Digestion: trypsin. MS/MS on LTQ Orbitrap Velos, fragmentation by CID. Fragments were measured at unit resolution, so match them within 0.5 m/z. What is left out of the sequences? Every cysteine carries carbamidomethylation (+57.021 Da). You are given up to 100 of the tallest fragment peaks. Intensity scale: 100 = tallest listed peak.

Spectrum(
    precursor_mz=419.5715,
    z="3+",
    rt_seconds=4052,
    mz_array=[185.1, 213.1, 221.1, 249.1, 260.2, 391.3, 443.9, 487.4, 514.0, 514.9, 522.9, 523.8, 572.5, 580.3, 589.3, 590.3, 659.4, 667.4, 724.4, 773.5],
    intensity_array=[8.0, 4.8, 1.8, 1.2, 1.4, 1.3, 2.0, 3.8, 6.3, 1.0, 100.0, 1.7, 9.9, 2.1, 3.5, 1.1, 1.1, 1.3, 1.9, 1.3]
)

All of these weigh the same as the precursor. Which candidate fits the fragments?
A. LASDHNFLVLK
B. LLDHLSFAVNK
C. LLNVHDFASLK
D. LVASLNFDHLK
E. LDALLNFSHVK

Best fit: D

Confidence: 0.99
Peak annotations:
- 522.9: y9^2+
- 572.5: y10^2+
- 185.1: a2
- 514.0: y9-18^2+
- 213.1: b2
- 487.4: y8^2+
- 580.3: b6-18
- 443.9: y7^2+
- 773.5: y6
- 659.4: y5